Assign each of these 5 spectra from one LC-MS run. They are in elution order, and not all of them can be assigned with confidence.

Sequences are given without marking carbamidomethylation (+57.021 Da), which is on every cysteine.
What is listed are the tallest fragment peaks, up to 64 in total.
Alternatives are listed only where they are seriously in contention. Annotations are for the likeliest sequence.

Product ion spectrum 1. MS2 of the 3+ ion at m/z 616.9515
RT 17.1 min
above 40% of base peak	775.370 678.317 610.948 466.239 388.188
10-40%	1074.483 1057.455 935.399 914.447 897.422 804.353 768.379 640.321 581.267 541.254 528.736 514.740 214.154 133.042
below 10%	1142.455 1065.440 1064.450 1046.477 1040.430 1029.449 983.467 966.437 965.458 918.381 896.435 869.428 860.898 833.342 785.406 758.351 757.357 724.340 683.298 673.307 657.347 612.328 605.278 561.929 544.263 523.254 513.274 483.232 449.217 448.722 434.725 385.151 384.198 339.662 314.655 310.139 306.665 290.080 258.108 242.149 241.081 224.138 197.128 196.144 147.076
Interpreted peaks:
- 466.24: y(4)
- 581.27: y(5) +D
- 678.32: y(6) +P
- 339.66: y(6)²⁺
- 775.37: y(7) +P
- 388.19: y(7)²⁺
- 935.40: y(8) +C
- 1064.45: y(9) +E
- 724.34: y(12)²⁺ +RVQ
- 804.35: y(13)²⁺ +C
- 860.90: y(14)²⁺ +L
- 242.15: b(2) +QL
- 657.35: b(5) +CRV
- 785.41: b(6) +Q
- 914.45: b(7) +E
- 1074.48: b(8) +C
- 449.22: y(4)-NH3
- 757.36: y(7)-H2O
- 758.35: y(7)-NH3
- 918.38: y(8)-NH3
- 224.14: b(2)-H2O
- 385.15: b(3)-NH3
- 541.25: b(4)-NH3
- 640.32: b(5)-NH3
- 768.38: b(6)-NH3
- 384.20: b(6)-H2O²⁺
- 896.44: b(7)-H2O
- 897.42: b(7)-NH3
- 448.72: b(7)-H2O²⁺
- 1057.46: b(8)-NH3
- 528.74: b(8)-H2O²⁺
- 683.30: b(11)-H2O²⁺
- 214.15: a(2)
- 1046.48: a(8)
- 610.95: precursor-H2O³⁺
- 258.11: internal QE
- 290.08: internal EC
- 310.14: internal PPD
- 513.27: internal RVQE
- 544.26: internal CRVQ
- 133.04: immonium C(cam)
Assignment: QLCRVQECPPDGRSF (very high)
Calculated mass: 1847.8407 Da; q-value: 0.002; Order not fixed by the main ion series: R4-V5, G12-F15

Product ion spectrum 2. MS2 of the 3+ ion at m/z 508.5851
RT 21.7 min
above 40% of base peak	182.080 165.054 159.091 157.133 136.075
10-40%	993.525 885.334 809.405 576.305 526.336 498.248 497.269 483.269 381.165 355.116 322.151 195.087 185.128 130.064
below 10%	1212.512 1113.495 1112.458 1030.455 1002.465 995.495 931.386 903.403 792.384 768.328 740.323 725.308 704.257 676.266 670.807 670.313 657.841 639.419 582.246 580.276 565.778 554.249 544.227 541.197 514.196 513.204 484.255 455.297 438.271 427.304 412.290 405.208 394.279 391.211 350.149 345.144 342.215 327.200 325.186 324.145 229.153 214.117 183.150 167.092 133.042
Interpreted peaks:
- 182.08: y(1) +Y
- 345.14: y(2) +Y
- 725.31: y(5) +GHW
- 885.33: y(6) +C
- 1112.46: y(8) +NL
- 670.31: y(10)²⁺ +KV
- 185.13: b(2) +AI
- 412.29: b(4) +KV
- 526.34: b(5) +N
- 639.42: b(6) +L
- 993.53: b(9) +CGH
- 497.27: b(9)²⁺
- 394.28: b(4)-H2O
- 157.13: a(2)
- 167.09: internal GH-CO
- 195.09: internal GH
- 214.12: internal VN
- 322.15: internal WY-CO
- 324.15: internal HW
- 327.20: internal VNL
- 342.22: internal KVN
- 350.15: internal WY
- 355.12: internal CGH
- 381.17: internal GHW
- 455.30: internal IKVN
- 541.20: internal CGHW
- 544.23: internal GHWY
- 133.04: immonium C(cam)
- 136.08: immonium Y
- 159.09: immonium W
Assignment: AIKVNLCGHWYY (very high)
Calculated mass: 1522.7391 Da; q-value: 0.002; Order not fixed by the main ion series: A1-I2, K3-V4, G8-H9

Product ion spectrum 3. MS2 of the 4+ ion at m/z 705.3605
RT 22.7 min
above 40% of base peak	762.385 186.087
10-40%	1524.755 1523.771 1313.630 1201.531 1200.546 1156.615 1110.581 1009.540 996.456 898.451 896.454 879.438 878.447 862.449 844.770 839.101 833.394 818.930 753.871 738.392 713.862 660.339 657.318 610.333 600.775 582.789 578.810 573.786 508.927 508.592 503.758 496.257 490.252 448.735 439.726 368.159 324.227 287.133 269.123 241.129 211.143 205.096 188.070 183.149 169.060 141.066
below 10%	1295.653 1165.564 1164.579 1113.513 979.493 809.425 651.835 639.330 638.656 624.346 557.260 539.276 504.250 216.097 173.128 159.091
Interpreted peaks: no assignments
Assignment: no peptide assigned

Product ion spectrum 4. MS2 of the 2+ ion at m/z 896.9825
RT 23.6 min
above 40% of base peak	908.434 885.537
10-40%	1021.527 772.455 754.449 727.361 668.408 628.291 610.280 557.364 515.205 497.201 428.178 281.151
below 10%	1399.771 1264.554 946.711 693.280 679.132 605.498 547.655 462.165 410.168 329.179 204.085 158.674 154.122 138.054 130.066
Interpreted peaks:
- 281.15: y(2) +VY
- 908.43: y(9)
- 1021.53: y(10) +I
- 329.18: b(3) +SLQ
- 772.46: b(7)
- 885.54: b(8) +I
- 754.45: b(7)-H2O
- 428.18: internal PGGSE
- 515.21: internal PGGSES
Assignment: SLQKTTLIPGGSESLVY (high)
Calculated mass: 1791.9618 Da; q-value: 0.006; Order not fixed by the main ion series: S1-Q3, K4-L7, P9-L15, V16-Y17

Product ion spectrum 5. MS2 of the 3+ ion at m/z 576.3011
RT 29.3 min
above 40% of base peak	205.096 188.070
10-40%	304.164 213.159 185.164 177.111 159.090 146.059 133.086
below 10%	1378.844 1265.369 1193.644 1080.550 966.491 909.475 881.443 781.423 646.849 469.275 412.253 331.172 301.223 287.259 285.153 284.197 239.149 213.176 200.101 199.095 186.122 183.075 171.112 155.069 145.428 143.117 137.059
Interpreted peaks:
- 205.10: y(1) +W
- 304.16: y(2) +V
- 213.16: b(2) +IV
- 284.20: b(3) +A
- 412.25: b(4) +Q
- 469.28: b(5) +G
- 781.42: b(8) +PTN
- 909.48: b(9) +Q
- 966.49: b(10) +G
- 185.16: a(2)
- 285.15: internal GLN
- 159.09: immonium W
Assignment: IVAQGPTNQGLNVMVW (very high)
Calculated mass: 1725.8872 Da; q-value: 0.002; Order not fixed by the main ion series: I1-V2, P6-N8, L11-M14

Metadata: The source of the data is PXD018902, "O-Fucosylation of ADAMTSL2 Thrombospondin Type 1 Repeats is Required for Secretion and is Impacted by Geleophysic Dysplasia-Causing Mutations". Sample origin: Mus musculus. Sample details: strain: HEK293T (expression host); material: purified recombinant ADAMTSL2-Myc-6xHis protein. The peptides result from digestion with chymotrypsin. Mass spectrometer Q Exactive, fragmentation HCD.